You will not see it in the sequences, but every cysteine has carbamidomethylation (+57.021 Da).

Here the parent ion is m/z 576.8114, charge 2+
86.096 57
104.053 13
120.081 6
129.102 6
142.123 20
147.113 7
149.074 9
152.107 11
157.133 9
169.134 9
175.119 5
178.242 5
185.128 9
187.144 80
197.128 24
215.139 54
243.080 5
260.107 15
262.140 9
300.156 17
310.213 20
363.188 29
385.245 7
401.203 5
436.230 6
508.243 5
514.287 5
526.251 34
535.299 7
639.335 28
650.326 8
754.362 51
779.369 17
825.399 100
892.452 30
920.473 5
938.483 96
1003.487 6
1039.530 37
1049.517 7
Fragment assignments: y1 +K 147.113, y2 +D 262.140, y3 +T 363.188, y4 +Y 526.251, y5 +I 639.335, y6 +D 754.362, y7 +A 825.399, y8 +L 938.483, y9 +T 1039.530, b2 +LT 215.139, b5 +LAD 514.287, y1-H2O 129.102, y4-H2O 508.243, y8-H2O 920.473, b2-H2O 197.128, b3-H2O 310.213, a2 187.144, internal LA-CO 157.133, internal LA 185.128, internal LAD 300.156, internal TLAD 401.203, immonium L/I 86.096
Interpretation: LTLADIYTDK
Match probability: 0.99
Other possibilities: none found
Modifications: none
Calculated mass: 1151.6074 Da
Precursor error: +0.7 ppm
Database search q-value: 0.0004
Precursor neutral mass: 1151.608 Da
Specificity: one end was not made by the enzyme
Order not shown by the fragments: none

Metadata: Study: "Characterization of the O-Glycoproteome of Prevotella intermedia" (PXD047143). organism=Prevotella intermedia ATCC 25611 = DSM 20706. Protein digestion was performed with trypsin. The instrument in this experiment was Orbitrap Fusion Lumos; ions were fragmented by HCD.